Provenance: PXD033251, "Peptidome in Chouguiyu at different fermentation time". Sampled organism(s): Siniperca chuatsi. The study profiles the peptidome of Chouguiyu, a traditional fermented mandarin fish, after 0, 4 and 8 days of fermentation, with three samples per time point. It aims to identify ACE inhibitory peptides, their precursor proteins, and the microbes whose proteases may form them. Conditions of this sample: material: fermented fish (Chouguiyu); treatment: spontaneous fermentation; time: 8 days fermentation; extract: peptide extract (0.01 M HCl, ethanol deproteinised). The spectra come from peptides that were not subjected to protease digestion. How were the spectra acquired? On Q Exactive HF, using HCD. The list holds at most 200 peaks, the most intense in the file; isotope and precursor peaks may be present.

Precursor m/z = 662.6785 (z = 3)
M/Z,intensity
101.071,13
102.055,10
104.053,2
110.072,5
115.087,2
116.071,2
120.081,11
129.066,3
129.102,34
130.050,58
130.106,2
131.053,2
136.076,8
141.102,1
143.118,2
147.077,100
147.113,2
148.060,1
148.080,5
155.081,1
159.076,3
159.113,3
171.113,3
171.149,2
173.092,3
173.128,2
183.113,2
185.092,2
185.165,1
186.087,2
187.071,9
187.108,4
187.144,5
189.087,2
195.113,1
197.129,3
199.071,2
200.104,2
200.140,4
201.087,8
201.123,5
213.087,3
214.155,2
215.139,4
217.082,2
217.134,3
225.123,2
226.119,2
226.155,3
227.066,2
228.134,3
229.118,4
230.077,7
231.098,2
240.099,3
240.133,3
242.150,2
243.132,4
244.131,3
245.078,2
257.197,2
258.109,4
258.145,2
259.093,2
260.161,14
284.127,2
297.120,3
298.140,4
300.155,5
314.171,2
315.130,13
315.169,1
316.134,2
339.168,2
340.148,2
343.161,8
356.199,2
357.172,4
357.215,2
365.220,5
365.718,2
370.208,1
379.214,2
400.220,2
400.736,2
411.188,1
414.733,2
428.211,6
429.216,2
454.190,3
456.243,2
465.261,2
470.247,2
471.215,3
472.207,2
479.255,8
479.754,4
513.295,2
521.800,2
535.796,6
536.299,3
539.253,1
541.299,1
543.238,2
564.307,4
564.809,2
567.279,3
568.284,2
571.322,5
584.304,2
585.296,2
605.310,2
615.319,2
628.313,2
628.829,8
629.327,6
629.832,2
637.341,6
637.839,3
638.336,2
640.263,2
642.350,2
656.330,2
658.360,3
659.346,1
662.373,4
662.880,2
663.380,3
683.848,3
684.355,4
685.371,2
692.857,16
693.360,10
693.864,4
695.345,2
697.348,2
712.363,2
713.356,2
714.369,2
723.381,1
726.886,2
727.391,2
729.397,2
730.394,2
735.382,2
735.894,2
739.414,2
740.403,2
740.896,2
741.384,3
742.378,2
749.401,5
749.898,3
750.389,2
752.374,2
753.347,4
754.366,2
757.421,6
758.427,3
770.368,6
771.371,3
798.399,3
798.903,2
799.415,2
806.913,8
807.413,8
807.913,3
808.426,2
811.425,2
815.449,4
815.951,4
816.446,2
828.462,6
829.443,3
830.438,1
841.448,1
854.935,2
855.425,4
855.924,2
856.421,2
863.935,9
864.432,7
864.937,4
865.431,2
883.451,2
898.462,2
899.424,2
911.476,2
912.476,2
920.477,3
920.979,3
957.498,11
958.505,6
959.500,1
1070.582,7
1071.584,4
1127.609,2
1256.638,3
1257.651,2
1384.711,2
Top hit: KKQADSVAELGEQIDNLQ
Assignment confidence: 0.99
Modifications: none
Theoretical neutral mass: 1985.0065 Da
Intensity explained: 69%
Bond coverage: 13 of 17
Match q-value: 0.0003
Order taken from the database: Q3-D5, S6-V7
Labelled peaks: 147.08 y1, 260.16 y2, 257.20 b2, 129.10 b2²⁺, 571.32 b5, 757.42 b7, 379.21 b7²⁺, 828.46 b8, 414.73 b8²⁺, 957.50 b9, 479.26 b9²⁺, 1070.58 b10, 535.80 b10²⁺, 1127.61 b11, 564.31 b11²⁺, 1256.64 b12, 628.83 b12²⁺, 1384.71 b13, 692.86 b13²⁺, 749.40 b14²⁺, 806.91 b15²⁺, 863.94 b16²⁺, 920.48 b17²⁺, 129.07 y1-H2O, 130.05 y1-NH3, 242.15 y2-H2O, 243.13 y2-NH3, 471.22 y4-H2O, 472.21 y4-NH3, 584.30 y5-H2O, 712.36 y6-H2O, 739.41 b7-H2O, 370.21 b7-H2O²⁺, 811.43 b8-NH3, 470.25 b9-H2O²⁺, 683.85 b13-H2O²⁺, 798.40 b15-NH3²⁺, 854.94 b16-H2O²⁺, 855.43 b16-NH3²⁺, 911.48 b17-H2O²⁺, 143.12 VA-CO internal, 159.08 AD-CO internal, 159.11 SV-CO internal, 171.11 VA internal, 173.09 AE-CO internal, 187.07 AD internal, 187.11 SV internal, 200.10 QA internal, 200.14 NL-CO internal, 201.09 AE internal, 201.12 ID-CO internal, 228.13 NL internal, 229.12 ID internal, 230.08 DN internal, 240.10 EQ-H2O internal, 240.13 SVA-H2O internal, 258.11 EQ internal, 258.15 SVA internal, 300.16 VAE internal, 314.17 AEL internal, 315.13 QAD internal, 343.16 IDN internal, 428.21 LGEQ internal, 456.24 IDNL internal, 101.07 imm. Q, 102.06 imm. E, 131.05 y1-NH3+i, 148.08 y1+i, 316.13 QAD internal+i, 429.22 LGEQ internal+i, 479.75 b9²⁺+i, 536.30 b10²⁺+i, 564.81 b11²⁺+i, 629.33 b12²⁺+i, 629.83 b12²⁺+2i, 684.36 b13-H2O²⁺+i, 693.36 b13²⁺+i, 693.86 b13²⁺+2i, 749.90 b14²⁺+i, 758.43 b7+i, 798.90 b15-NH3²⁺+i, 807.41 b15²⁺+i, 807.91 b15²⁺+2i, 855.92 b16-NH3²⁺+i, 856.42 b16-NH3²⁺+2i, 864.43 b16²⁺+i, 864.94 b16²⁺+2i, 865.43 b16²⁺+3i, 920.98 b17²⁺+i, 958.51 b9+i, 959.50 b9+2i, 1071.58 b10+i, 1257.65 b12+i